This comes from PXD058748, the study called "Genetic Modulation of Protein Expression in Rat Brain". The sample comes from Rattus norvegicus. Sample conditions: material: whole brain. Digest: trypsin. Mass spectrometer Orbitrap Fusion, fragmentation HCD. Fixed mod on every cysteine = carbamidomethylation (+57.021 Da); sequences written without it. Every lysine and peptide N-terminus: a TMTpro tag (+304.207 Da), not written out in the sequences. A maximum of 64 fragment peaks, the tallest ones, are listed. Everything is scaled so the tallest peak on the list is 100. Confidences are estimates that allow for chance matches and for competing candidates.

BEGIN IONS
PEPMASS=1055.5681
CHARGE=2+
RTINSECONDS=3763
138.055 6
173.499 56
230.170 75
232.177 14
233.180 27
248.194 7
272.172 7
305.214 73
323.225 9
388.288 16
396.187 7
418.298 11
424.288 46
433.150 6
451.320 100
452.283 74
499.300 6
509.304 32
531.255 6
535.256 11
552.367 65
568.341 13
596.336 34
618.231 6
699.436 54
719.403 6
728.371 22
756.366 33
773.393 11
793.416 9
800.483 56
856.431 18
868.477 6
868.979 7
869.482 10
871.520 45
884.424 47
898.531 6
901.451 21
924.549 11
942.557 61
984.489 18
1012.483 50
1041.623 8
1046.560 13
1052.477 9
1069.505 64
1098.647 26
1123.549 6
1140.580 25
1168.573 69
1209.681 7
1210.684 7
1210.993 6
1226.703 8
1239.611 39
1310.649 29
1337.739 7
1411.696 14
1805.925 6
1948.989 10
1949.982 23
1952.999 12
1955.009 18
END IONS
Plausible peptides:
  FGSCQQGVAATFTK - almost certain, 99%
Elemental formula: C81[13C]14H150N20[15N]4O27S
Calculated monoisotopic mass: 2109.1174 Da
Precursor error: +2.0 ppm
Matched intensity: 74%
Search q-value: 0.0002
From protein: Integrin subunit alpha 6 (Itga6, A0ABK0LL92)
Organism: Rattus norvegicus
Residues whose order the peaks leave open: none
Matched peaks:
451.320 → y1 +K
552.367 → y2 +T
699.436 → y3 +F
800.483 → y4 +T
871.520 → y5 +A
942.557 → y6 +A
1041.623 → y7 +V
1098.647 → y8 +G
1226.703 → y9 +Q
452.283 → b1 +F
509.304 → b2 +G
596.336 → b3 +S
756.366 → b4 +C
884.424 → b5 +Q
1012.483 → b6 +Q
1069.505 → b7 +G
1168.573 → b8 +V
1239.611 → b9 +A
1310.649 → b10 +A
1411.696 → b11 +T
924.549 → y6-H2O
1209.681 → y9-NH3
1337.739 → y10-NH3
1052.477 → b7-NH3
424.288 → a1
568.341 → a3
728.371 → a4
856.431 → a5
984.489 → a6
1140.580 → a8
1046.560 → precursor-H2O(2+)
433.150 → int GSCQ
305.214 → whole tag
1210.684 → y9-NH3+i